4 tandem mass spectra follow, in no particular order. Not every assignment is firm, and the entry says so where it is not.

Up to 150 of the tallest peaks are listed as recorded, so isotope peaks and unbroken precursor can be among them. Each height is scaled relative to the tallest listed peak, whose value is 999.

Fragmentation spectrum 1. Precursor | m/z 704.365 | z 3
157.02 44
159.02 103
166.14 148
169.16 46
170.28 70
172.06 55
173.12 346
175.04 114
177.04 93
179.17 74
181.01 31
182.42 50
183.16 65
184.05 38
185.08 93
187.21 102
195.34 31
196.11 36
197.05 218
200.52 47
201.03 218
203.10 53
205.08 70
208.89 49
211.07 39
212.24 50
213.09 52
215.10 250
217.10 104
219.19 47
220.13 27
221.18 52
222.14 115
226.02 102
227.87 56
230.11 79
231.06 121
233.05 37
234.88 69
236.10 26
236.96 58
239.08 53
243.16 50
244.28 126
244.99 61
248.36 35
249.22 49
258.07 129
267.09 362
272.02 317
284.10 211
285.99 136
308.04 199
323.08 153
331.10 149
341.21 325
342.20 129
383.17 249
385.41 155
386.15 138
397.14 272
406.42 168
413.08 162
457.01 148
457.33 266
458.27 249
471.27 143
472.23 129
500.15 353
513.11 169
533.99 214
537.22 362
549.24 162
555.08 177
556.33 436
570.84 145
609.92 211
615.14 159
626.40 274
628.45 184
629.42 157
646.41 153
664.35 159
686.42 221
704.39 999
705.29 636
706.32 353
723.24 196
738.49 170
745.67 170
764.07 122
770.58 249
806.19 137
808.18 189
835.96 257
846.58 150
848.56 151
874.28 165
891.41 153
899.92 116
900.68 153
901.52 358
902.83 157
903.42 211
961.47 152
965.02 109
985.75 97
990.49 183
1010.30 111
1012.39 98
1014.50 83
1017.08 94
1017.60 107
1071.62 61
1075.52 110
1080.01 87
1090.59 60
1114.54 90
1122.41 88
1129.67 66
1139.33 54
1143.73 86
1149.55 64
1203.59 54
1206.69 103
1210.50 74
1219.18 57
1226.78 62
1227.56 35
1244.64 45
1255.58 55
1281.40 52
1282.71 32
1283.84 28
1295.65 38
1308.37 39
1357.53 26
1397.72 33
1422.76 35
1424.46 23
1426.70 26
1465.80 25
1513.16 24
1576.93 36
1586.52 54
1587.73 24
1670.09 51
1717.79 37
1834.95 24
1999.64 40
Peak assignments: 175.04: y1; 272.02: y2; 386.15: y3; 457.33: y4; 556.33: y5; 770.58: y7; 901.52: y8; 1014.50: y9; 284.10: b3; 397.14: b4; 626.40: b7; 549.24: b11(2+); 1210.50: b12; 157.02: y1-H2O
Candidate peptides:
1) [Delta:H(2)C(2)]-AGELSAAEIDNLMTIVANPR (fairly high)
Mods: an acetaldehyde adduct on the N-terminus | Explained intensity: 15% | Cleavages seen: 11 of 19 | Stretches of unproven order: A1-E3, S5-A7, E8-N11, T14-I15

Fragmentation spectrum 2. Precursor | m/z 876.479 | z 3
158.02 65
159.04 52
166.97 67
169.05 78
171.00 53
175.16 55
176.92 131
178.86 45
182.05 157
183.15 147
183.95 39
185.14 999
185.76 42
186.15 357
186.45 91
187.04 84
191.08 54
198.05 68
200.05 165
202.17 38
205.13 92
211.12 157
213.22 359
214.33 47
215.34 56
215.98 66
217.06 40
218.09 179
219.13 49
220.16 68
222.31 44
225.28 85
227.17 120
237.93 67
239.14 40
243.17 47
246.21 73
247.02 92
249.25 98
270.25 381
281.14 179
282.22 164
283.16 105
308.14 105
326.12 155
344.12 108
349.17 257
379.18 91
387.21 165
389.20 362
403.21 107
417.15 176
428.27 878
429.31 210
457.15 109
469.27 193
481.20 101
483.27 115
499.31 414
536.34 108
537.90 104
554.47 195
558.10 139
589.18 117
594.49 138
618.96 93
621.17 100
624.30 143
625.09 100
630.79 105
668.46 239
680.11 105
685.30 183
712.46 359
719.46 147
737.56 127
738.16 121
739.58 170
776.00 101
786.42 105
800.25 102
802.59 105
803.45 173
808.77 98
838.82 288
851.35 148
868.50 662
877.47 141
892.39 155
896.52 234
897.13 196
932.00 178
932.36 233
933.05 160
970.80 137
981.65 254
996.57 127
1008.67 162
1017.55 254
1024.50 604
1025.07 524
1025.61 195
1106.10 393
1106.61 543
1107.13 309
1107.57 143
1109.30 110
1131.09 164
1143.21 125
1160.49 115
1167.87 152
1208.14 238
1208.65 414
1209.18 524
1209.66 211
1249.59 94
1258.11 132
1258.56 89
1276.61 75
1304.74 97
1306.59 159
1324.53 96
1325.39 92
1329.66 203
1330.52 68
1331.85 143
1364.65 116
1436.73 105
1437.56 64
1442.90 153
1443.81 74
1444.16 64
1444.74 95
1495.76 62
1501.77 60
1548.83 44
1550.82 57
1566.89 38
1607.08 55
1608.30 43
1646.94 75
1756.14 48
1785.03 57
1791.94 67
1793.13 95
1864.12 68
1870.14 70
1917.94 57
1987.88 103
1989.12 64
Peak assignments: 218.09: y2; 428.27: y4; 499.31: y5; 712.46: y7; 868.50: y9; 981.65: y10; 1442.90: y13; 803.45: y14(2+); 536.34: y14(3+); 1791.94: y16; 896.52: y16(2+); 932.36: y17(2+); 1024.50: y19(2+); 1106.10: y20(2+); 1208.14: y22(2+); 213.22: b2; 270.25: b3; 417.15: b4; 1646.94: b14; 185.14: a2; 429.31: y4 M+1
Candidate peptides:
1) IVGFYGQAGEYLYK[Carbamidomethyl]LGVNVAPIAK (medium)

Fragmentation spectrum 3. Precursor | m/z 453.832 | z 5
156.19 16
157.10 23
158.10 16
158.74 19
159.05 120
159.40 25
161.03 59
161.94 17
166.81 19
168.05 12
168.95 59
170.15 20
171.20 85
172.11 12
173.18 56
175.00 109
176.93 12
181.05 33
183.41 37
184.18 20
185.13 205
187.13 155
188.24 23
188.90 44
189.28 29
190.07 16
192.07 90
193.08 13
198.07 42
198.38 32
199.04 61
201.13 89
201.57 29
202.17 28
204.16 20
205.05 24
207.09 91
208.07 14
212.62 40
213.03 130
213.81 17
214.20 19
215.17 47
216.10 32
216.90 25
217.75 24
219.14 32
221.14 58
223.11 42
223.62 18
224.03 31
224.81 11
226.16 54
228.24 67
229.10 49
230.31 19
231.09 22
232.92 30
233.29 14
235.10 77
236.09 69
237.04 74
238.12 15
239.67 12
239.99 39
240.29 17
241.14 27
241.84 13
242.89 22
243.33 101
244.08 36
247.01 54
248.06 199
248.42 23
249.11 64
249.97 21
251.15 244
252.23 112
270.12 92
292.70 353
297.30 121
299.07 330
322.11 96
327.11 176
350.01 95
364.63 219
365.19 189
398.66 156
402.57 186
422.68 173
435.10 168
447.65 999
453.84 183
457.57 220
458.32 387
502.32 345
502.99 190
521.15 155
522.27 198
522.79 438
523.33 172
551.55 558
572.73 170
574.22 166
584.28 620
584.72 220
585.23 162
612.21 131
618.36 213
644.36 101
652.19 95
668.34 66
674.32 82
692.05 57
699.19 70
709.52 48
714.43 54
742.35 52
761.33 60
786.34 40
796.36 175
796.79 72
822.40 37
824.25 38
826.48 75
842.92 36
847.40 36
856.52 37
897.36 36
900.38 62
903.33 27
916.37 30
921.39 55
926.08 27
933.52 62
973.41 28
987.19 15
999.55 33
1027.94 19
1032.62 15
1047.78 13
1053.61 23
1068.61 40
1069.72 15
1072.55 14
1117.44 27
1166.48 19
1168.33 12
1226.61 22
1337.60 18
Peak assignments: 175.00: y1; 584.28: y5; 292.70: y5(2+); 796.36: y7; 398.66: y7(2+); 1053.61: y9; 652.19: y11(2+); 709.52: y12(2+); 502.32: y13(3+); 826.48: y14(2+); 551.55: y14(3+); 327.11: b2; 761.33: b6; 522.79: b13(3+); 933.52: b16(2+); 157.10: y1-H2O; 299.07: a2
Candidate peptides:
1) YYTSVFSNHLEKPDPSKPR (high)
Mods: none | Explained intensity: 27% | Cleavages seen: 11 of 18 | Stretches of unproven order: T3-V5, H9-L10, E11-K12, P15-S16, K17-P18

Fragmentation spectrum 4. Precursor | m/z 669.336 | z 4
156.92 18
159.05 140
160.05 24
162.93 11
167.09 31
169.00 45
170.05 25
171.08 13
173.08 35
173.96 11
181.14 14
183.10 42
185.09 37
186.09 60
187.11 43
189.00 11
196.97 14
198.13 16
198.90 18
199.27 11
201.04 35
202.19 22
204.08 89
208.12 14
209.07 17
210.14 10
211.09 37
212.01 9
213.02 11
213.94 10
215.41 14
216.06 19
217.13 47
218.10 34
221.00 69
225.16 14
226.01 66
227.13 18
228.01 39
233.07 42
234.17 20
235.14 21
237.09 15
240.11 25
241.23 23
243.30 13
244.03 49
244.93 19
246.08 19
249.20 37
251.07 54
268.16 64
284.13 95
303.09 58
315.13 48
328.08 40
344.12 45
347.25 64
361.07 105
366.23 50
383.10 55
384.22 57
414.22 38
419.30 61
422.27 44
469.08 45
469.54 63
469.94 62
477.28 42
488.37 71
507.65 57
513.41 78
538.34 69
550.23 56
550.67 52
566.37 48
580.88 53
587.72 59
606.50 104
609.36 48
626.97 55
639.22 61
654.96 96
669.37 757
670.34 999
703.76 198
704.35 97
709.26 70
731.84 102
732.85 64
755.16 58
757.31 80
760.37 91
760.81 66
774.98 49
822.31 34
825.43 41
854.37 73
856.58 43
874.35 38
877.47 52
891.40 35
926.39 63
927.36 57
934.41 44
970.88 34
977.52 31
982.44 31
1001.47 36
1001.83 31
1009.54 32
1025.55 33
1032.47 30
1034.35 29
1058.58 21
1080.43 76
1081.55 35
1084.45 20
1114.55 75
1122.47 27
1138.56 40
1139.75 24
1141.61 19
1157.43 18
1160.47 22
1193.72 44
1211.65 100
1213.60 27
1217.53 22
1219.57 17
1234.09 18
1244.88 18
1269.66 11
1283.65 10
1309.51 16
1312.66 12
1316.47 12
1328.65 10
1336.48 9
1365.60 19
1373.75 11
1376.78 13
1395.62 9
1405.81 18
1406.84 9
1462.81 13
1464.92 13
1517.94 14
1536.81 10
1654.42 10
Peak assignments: 204.08: y2; 303.09: y3; 709.26: y7; 1080.43: y10; 1365.60: y12; 1462.81: y13; 731.84: y13(2+); 488.37: y13(3+); 977.52: y17(2+); 1034.35: y18(2+); 228.01: b2; 422.27: b3; 361.07: b5(2+); 822.31: b6; 1309.51: b10; 186.09: y2-H2O; 211.09: b2-NH3; 704.35: b5-NH3; 159.05: imm(W); 1081.55: y10 M+1
Candidate peptides:
1) VKH[Carbamidomethyl]WITFNEPWVFSHAGYDVGK (low)
2) VK[Carbamidomethyl]HWITFNEPWVFSHAGYDVGK (very low)
3) [Carbamidomethyl]-VKHWITFNEPWVFSHAGYDVGK (very low)
The fragments leave the site open.

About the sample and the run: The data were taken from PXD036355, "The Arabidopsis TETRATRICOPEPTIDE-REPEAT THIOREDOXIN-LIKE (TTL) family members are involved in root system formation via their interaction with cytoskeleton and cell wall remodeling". Sample from Arabidopsis thaliana. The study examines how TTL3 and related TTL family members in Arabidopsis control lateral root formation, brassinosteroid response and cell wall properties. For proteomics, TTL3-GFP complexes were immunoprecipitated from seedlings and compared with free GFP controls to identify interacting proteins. The proteins were cleaved with trypsin. Analysis was carried out on Orbitrap Fusion. MS2 resolution: low (0.5 m/z tolerance).